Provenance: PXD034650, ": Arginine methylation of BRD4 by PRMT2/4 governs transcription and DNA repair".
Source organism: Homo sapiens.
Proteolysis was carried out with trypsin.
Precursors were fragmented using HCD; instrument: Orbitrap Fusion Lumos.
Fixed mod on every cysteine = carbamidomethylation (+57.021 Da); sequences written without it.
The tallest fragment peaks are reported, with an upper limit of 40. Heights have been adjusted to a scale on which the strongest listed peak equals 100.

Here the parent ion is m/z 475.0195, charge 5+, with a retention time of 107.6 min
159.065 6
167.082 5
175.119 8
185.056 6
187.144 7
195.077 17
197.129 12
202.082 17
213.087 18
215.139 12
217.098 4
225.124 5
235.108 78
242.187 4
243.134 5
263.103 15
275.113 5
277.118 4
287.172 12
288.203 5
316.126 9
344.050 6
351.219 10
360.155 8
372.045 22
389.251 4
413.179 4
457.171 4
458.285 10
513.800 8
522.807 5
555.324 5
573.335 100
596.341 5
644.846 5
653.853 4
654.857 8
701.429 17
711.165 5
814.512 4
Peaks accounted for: y1 +R (175.119); y2 +L (288.203); y3 +T (389.251); y5 +PS (573.335); y5(2+) (287.172); y6 +K (701.429); y6(2+) (351.219); y7 +L (814.512); y8(2+) +T (458.285); y9(2+) +E (522.807); y10(2+) +F (596.341); y11(2+) +D (653.853); b2 +NS (202.082); b3 +N (316.126); b4 +P (413.179); y5-H2O (555.324); y9-H2O(2+) (513.800); y11-H2O(2+) (644.846); b2-NH3 (185.056); int. TL-CO (187.144); int. TL-H2O (197.129); int. TL (215.139); int. EI-H2O (225.124); int. DF-CO (235.108); int. LK (242.187); int. EI (243.134); int. DF (263.103); int. FE (277.118)
Best candidate: NSNPDEIEIDFETLKPSTLR and an iron(III) ion in place of three protons (+52.911 Da), position not fixed by the fragments, probability 90%
Taxon: Homo sapiens